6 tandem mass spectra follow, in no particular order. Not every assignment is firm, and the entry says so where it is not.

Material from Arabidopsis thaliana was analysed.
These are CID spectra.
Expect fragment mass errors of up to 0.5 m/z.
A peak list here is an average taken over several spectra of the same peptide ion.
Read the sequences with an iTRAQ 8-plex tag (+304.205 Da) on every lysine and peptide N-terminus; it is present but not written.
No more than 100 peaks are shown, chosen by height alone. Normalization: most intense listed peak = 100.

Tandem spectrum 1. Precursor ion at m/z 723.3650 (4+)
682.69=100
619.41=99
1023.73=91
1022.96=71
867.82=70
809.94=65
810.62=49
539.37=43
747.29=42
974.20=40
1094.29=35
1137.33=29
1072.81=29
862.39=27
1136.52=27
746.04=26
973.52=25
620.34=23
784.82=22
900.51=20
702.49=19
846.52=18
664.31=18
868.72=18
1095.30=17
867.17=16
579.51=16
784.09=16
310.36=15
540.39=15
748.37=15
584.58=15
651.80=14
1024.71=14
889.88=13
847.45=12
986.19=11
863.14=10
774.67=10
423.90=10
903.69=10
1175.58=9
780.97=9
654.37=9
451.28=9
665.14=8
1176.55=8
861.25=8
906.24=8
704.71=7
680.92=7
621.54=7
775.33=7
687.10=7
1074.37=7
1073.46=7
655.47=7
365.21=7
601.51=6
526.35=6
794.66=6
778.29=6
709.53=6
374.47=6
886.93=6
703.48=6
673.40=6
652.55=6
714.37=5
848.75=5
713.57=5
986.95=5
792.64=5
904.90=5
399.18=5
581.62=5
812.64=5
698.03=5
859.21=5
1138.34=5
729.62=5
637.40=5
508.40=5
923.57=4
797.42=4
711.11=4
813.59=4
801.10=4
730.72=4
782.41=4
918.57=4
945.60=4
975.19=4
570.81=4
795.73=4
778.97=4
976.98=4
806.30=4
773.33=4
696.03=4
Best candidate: AQEEMAHLLYGADPDVVQPM[+15.9949]TVR 90%
PTMs: oxidation on M20
Chemical formula: C118[13C]7H200N33[15N]O40S2
Theoretical neutral mass: 2889.4308 Da
Bonds covered: 9 of 22
Organism: Arabidopsis thaliana
Residues the ladder does not order: A1-L9, P14-D15, P19-R23
Labelled peaks: 619.41 y_5 | 310.36 y_5(2+) | 747.29 y_6 | 846.52 y_7 | 423.90 y_7(2+) | 945.60 y_8 | 579.51 y_10(2+) | 782.41 y_14(2+) | 746.04 b_10(2+) | 774.67 b_11(2+) | 809.94 b_12(2+) | 867.82 b_13(2+) | 973.52 b_15(2+) | 1022.96 b_16(2+) | 1072.81 b_17(2+) | 1136.52 b_18(2+) | 620.34 y_5 13C | 748.37 y_6 13C | 847.45 y_7 13C

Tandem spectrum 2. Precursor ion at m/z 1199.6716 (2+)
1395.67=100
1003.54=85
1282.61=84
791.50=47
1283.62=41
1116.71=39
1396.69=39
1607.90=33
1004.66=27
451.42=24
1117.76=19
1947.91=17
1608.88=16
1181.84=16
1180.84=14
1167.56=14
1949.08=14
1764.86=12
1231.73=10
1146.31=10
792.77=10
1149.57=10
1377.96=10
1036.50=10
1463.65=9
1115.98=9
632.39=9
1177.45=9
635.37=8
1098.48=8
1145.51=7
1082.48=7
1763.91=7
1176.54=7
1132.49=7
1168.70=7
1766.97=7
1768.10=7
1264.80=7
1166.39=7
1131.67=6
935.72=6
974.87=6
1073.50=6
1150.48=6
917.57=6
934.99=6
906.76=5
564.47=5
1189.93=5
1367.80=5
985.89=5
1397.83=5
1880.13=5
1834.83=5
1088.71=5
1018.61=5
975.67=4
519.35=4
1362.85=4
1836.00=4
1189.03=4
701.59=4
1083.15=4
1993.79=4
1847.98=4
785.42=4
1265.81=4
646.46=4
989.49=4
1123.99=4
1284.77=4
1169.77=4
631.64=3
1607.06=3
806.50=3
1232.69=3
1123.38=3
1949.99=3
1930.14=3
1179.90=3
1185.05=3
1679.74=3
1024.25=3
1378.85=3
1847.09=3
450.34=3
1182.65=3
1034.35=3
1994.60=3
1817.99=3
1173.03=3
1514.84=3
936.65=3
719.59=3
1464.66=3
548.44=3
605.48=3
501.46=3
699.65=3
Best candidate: TILSSETMDIPDGVAIK 99%
PTMs: only the fixed ones
Chemical formula: C91[13C]14H180N24[15N]2O34S
Theoretical neutral mass: 2397.3286 Da
Bonds covered: 13 of 16
Organism: Arabidopsis thaliana
Residues the ladder does not order: T1-I2, P11-D12, G13-V14
Labelled peaks: 451.42 y_1 | 564.47 y_2 | 635.37 y_3 | 791.50 y_5 | 1003.54 y_7 | 1116.71 y_8 | 1231.73 y_9 | 1362.85 y_10 | 1463.65 y_11 | 1679.74 y_13 | 1766.97 y_14 | 519.35 b_2 | 632.39 b_3 | 806.50 b_5 | 1036.50 b_7 | 1167.56 b_8 | 1282.61 b_9 | 1395.67 b_10 | 1607.90 b_12 | 1763.91 b_14 | 1834.83 b_15 | 1947.91 b_16 | 917.57 b_6-H2O | 1018.61 b_7-H2O | 1149.57 b_8-H2O | 1004.66 y_7 13C | 1117.76 y_8 13C | 1150.48 b_8-H2O 13C | 1168.70 b_8 13C | 1232.69 y_9 13C | 1283.62 b_9 13C | 1396.69 b_10 13C | 1464.66 y_11 13C | 1608.88 b_12 13C | 1768.10 y_14 13C | 1836.00 b_15 13C | 1949.08 b_16 13C

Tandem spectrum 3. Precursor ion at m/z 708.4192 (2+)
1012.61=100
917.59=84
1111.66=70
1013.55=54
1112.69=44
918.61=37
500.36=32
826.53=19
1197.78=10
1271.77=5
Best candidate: VWVLDGGLPR 90%
PTMs: only the fixed ones
Chemical formula: C59[13C]7H106N17[15N]O16
Theoretical neutral mass: 1414.8239 Da
Bonds covered: 3 of 9
Organism: Arabidopsis thaliana
Residues the ladder does not order: V3-D5, G6-R10
Labelled peaks: 826.53 y_8 | 1012.61 y_9 | 917.59 b_5 | 918.61 b_5 13C | 1013.55 y_9 13C

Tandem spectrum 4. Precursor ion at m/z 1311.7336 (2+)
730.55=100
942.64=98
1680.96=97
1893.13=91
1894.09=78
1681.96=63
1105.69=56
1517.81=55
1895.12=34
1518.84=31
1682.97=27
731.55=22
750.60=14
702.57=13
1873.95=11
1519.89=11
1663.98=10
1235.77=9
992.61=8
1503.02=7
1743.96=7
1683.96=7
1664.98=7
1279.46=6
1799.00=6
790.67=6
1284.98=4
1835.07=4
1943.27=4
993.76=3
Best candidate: ALQLPDYPNANELESVLK 90%
PTMs: only the fixed ones
Chemical formula: C104[13C]14H192N28[15N]2O36
Theoretical neutral mass: 2621.4526 Da
Bonds covered: 7 of 17
Organism: Arabidopsis thaliana
Residues the ladder does not order: A1-L4, P5-D6, P8-A10, N11-E12, S15-K18
Labelled peaks: 750.60 y_4 | 992.61 y_6 | 1235.77 y_8 | 1517.81 y_11 | 1680.96 y_12 | 1893.13 y_14 | 730.55 b_4 | 942.64 b_6 | 1105.69 b_7 | 1743.96 b_13 | 1663.98 y_12-NH3 | 702.57 a_4 | 731.55 b_4 13C | 993.76 y_6 13C | 1518.84 y_11 13C | 1664.98 y_12-NH3 13C | 1681.96 y_12 13C | 1894.09 y_14 13C

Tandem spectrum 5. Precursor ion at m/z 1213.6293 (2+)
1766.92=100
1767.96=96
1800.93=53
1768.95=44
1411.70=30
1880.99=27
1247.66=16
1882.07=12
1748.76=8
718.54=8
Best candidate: ELIGPAMYFGLMGDGQPIGR 60%
Labelled peaks: 1247.66 y_12 | 1766.92 y_17 | 1748.76 y_17-H2O | 1767.96 y_17 13C

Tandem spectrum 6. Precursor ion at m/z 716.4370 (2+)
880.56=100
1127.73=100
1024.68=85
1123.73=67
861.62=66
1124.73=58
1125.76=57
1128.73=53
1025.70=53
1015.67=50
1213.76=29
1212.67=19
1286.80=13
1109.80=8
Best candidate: IYAIDTK 60%
Labelled peaks: 880.56 b_5